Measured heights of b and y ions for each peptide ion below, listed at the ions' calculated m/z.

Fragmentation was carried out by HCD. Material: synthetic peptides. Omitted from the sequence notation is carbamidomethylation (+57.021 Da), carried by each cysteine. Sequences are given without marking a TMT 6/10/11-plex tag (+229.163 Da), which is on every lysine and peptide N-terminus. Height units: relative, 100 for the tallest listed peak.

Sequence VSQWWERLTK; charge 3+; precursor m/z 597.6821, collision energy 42
(329.239 51) (b1)
(373.758 28) (y4 2+)
(376.276 64) (y1)
(416.271 29) (b2)
(477.323 78) (y2)
(531.319 7) (y6 2+)
(544.329 100) (b3)
(590.407 59) (y3)
(601.319 20) (b7 2+)
(624.359 11) (y7 2+)
(657.861 5) (b8 2+)
(688.388 6) (y8 2+)
(708.385 4) (b9 2+)
(730.409 61) (b4)
(731.904 37) (y9 2+)
(916.488 18) (b5)
(1045.530 10) (b6)
(1061.630 4) (y6)

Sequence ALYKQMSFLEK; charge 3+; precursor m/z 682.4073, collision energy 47
(301.207 100) (b1)
(376.276 66) (y1)
(414.291 67) (b2)
(467.810 15) (b4 2+)
(505.318 30) (y2)
(531.839 22) (b5 2+)
(577.355 31) (b3)
(597.359 13) (b6 2+)
(618.402 19) (y3)
(640.875 15) (b7 2+)
(714.410 4) (b8 2+)
(765.471 8) (y4)
(852.503 10) (y5)
(983.543 8) (y6)
(1111.602 4) (y7)

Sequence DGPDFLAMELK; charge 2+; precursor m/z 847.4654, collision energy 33
(345.197 55) (b1)
(376.276 49) (y1)
(402.219 21) (b2)
(489.360 39) (y2)
(499.271 2) (b3)
(614.298 100) (b4)
(618.402 20) (y3)
(749.443 25) (y4)
(761.367 22) (b5)
(820.480 33) (y5)
(874.451 24) (b6)
(933.564 13) (y6)
(945.488 18) (b7)
(1076.528 8) (b8)
(1080.632 34) (y7)
(1195.659 2) (y8)
(1205.571 14) (b9)
(1292.712 5) (y9)
(1318.655 7) (b10)
(1349.734 14) (y10)

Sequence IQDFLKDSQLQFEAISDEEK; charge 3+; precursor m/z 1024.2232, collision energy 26
(586.340 50) (b3)
(659.892 100) (b7 2+)
(823.980 50) (b10 2+)
(836.420 100) (y5)
(888.009 50) (b11 2+)
(1026.064 50) (b13 2+)
(1061.583 50) (b14 2+)

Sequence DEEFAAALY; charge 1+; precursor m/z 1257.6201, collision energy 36
(345.197 31) (b1)
(474.240 38) (b2)
(603.282 100) (b3)
(750.351 90) (b4)
(821.388 96) (b5)
(892.425 62) (b6)
(963.462 21) (b7)
(1076.546 1) (b8)

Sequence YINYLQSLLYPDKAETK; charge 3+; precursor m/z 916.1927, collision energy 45
(376.276 21) (y1)
(393.234 77) (b1)
(477.323 20) (y2)
(506.318 35) (b2)
(517.834 12) (y5 2+)
(575.348 3) (y6 2+)
(606.366 11) (y3)
(620.361 100) (b3)
(623.874 8) (y7 2+)
(677.403 15) (y4)
(705.406 4) (y8 2+)
(783.424 86) (b4)
(896.508 38) (b5)
(1024.567 22) (b6)
(1034.661 11) (y5)
(1111.599 17) (b7)
(1149.688 3) (y6)
(1224.683 4) (b8)
(1246.741 16) (y7)
(1337.767 3) (b9)
(1409.804 3) (y8)

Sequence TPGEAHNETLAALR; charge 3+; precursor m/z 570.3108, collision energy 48
(175.119 49) (y1)
(288.203 7) (y2)
(331.218 89) (b1)
(359.240 8) (y3)
(411.719 6) (b6 2+)
(430.277 15) (y4)
(468.740 6) (b7 2+)
(485.292 29) (b3)
(533.262 4) (b8 2+)
(543.361 14) (y5)
(614.335 100) (b4)
(641.331 2) (y12 2+)
(644.409 21) (y6)
(685.372 48) (b5)
(773.452 13) (y7)
(887.495 20) (y8)
(1024.553 2) (y9)

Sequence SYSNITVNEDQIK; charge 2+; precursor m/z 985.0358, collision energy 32
(317.202 43) (b1)
(376.276 100) (y1)
(480.266 36) (b2)
(489.360 29) (y2)
(567.298 29) (b3)
(617.418 93) (y3)
(681.341 71) (b4)
(732.445 29) (y4)
(794.425 57) (b5)
(861.488 14) (y5)
(895.472 43) (b6)
(975.531 57) (y6)
(994.541 36) (b7)
(1074.599 29) (y7)
(1108.584 14) (b8)
(1175.647 50) (y8)
(1237.626 14) (b9)
(1288.731 14) (y9)
(1352.653 43) (b10)
(1402.774 7) (y10)
(1480.712 14) (b11)
(1489.806 14) (y11)
(1593.796 14) (b12)

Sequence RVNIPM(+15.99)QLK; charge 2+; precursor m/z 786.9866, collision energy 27
(376.276 69) (y1)
(386.271 40) (b1)
(485.340 10) (b2)
(489.360 10) (y2)
(542.810 7) (b7 2+)
(617.418 12) (y3)
(712.467 100) (b4)
(861.507 54) (y5)
(974.591 8) (y6)
(1084.614 8) (b7)
(1187.702 11) (y8)
(1197.698 17) (b8)

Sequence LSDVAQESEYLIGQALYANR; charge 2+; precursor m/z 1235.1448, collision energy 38
(175.119 13) (y1)
(289.162 4) (y2)
(343.254 26) (b1)
(360.199 7) (y3)
(430.286 12) (b2)
(523.262 9) (y4)
(545.313 100) (b3)
(636.346 5) (y5)
(644.382 25) (b4)
(707.383 7) (y6)
(715.419 20) (b5)
(835.442 3) (y7)
(843.477 12) (b6)
(892.464 17) (y8)
(972.520 10) (b7)
(1005.548 7) (y9)
(1059.552 4) (b8)
(1118.632 5) (y10)
(1188.595 9) (b9)
(1281.695 5) (y11)
(1351.658 6) (b10)
(1410.738 2) (y12)
(1464.742 4) (b11)
(1497.770 6) (y13)
(1577.826 1) (b12)
(1626.812 2) (y14)
(1754.871 1) (y15)
(1825.908 2) (y16)

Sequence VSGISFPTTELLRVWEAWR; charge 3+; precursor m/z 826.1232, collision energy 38
(175.119 100) (y1)
(329.239 58) (b1)
(361.198 12) (y2)
(416.271 20) (b2)
(432.235 65) (y3)
(473.292 38) (b3)
(501.767 4) (y7 2+)
(558.309 3) (y8 2+)
(561.278 11) (y4)
(586.376 50) (b4)
(614.851 30) (y9 2+)
(673.408 93) (b5)
(679.372 4) (y10 2+)
(729.896 4) (y11 2+)
(747.357 32) (y5)
(815.972 13) (b13 2+)
(820.477 96) (b6)
(828.946 22) (y13 2+)
(846.426 38) (y6)
(865.506 7) (b14 2+)
(902.481 11) (y14 2+)
(945.997 22) (y15 2+)
(958.546 9) (b15 2+)
(1002.527 14) (y7)
(1018.577 6) (b8)
(1023.067 41) (b16 2+)
(1031.049 20) (y17 2+)
(1058.586 23) (b17 2+)
(1074.565 65) (y18 2+)
(1115.611 6) (y8)
(1119.625 3) (b9)
(1151.625 21) (b18 2+)
(1228.695 3) (y9)
(1248.667 12) (b10)
(1357.738 2) (y10)
(1361.751 3) (b11)
(1656.886 4) (y13)